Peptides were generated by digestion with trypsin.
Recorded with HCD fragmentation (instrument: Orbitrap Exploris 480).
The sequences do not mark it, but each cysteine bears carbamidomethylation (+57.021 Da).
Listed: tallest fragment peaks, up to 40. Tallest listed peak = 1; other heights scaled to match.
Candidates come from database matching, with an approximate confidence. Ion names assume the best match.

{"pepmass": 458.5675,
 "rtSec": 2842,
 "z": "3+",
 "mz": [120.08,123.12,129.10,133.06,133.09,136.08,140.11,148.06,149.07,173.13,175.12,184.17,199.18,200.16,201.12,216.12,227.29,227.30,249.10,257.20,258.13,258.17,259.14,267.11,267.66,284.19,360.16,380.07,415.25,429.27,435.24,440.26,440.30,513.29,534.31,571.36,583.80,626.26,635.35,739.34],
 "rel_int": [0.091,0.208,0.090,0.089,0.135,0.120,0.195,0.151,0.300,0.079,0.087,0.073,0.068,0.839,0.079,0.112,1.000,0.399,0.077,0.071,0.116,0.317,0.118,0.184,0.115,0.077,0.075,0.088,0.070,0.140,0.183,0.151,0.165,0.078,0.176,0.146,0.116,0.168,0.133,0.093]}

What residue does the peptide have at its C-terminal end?
Residue: arginine (R).

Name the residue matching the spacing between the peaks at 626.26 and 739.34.
Delta = 113.08; match: leucine or isoleucine (L/I) (residue mass 113.08).

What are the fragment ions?
267.11 -> b2 | 435.24 -> y3 | 534.31 -> y4 | 626.26 -> b5 | 571.36 -> y5-CH4SO | 635.35 -> y5 | 267.66 -> y4^2+ | 739.34 -> b6 | 120.08 -> immonium F | 175.12 -> y1 | 249.10 -> b2-H2O

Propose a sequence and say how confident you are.
* EHPFDITVM[Oxidation]IR	0.99

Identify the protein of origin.
Protein GPR108 (GPR108, Q9NPR9), residues 235 to 245.